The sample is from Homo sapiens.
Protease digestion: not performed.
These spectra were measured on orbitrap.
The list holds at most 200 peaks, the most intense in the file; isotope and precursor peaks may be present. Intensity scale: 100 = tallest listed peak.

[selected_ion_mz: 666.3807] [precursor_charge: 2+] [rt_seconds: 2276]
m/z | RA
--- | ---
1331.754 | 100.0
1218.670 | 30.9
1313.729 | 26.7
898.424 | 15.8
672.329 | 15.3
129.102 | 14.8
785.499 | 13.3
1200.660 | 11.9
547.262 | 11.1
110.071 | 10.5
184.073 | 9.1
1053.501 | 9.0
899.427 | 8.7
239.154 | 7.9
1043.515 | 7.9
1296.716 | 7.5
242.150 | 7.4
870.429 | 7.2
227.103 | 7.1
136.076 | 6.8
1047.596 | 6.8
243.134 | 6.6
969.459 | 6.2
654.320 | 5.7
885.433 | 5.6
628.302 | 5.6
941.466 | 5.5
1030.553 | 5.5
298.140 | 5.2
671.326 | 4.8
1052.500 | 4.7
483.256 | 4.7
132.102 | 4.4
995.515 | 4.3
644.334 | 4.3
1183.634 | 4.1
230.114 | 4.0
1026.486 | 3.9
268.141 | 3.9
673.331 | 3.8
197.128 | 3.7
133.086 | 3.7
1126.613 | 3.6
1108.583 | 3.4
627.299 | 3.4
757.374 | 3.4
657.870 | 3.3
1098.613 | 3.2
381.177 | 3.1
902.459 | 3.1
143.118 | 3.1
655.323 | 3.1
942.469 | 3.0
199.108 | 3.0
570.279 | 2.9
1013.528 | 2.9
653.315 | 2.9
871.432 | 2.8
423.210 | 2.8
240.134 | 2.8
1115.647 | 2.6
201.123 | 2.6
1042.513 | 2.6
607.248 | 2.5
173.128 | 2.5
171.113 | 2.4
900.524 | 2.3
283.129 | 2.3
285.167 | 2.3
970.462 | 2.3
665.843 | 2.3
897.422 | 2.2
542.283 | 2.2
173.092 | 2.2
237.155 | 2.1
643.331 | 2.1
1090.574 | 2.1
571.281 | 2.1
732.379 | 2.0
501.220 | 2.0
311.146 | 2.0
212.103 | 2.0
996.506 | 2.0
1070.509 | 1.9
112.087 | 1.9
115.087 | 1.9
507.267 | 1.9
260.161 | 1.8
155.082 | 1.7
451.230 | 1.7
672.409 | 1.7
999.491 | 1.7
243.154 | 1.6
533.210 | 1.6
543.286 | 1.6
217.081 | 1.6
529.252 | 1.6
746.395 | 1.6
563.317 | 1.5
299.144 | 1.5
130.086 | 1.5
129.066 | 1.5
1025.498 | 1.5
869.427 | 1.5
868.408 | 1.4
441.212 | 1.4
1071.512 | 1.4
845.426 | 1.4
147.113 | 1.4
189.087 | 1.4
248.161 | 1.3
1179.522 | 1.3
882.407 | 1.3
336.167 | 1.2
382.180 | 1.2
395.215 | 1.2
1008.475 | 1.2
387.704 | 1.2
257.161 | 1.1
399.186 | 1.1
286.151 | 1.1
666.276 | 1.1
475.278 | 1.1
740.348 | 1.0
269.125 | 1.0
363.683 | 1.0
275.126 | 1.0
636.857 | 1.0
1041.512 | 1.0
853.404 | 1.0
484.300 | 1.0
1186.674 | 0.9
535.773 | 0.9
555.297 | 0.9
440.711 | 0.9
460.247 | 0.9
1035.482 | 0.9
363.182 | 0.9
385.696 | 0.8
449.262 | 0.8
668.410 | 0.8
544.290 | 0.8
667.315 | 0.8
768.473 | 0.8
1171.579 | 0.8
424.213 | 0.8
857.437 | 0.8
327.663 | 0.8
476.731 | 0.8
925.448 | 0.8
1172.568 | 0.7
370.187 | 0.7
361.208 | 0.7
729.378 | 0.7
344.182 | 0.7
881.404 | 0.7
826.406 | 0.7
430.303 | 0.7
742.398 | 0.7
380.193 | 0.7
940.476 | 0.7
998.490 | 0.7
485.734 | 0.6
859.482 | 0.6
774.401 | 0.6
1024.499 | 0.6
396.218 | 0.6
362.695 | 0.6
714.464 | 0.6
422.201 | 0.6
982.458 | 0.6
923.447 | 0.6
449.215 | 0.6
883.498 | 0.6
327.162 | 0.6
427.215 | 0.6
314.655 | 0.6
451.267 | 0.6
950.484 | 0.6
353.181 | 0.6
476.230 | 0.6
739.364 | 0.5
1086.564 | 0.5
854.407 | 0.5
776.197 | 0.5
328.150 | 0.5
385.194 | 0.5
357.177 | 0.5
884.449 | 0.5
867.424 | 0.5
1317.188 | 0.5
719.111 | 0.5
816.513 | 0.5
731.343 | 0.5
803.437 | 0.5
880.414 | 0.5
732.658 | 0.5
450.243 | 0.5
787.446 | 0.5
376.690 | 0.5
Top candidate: QRFDARQKIGL (confidence 99%)
Matched intensity: 31%; Taxon: Homo sapiens; Measured neutral mass: 1330.747 Da
Identified fragments:
112.087	immonium R-NH3
132.102	y1
171.113	y2-H2O
268.141	b2-NH3
285.167	b2
387.704	b6++
430.303	y4
507.267	b8-NH3++
529.252	b4-H2O
547.262	b4
563.317	b9-H2O++
657.870	prec-NH3++
714.464	y6
757.374	b6-NH3
768.473	y7-NH3
774.401	b6
785.499	y7
883.498	y8-NH3
884.449	b7-H2O
885.433	b7-NH3
900.524	y8
902.459	b7
1013.528	b8-NH3
1030.553	b8
1047.596	y9
1126.613	b9-NH3
1183.634	b10-NH3
1186.674	y10-NH3
1200.660	b10
1331.754	prec
Apparently also in the isolation window: REHFTPEATQL, charge 2, m/z 664.83; its peaks: y2 260.161, b2 286.151, y3 361.208, b3 423.210, b4 570.279, b5 671.326, b7 897.422, y9 1043.515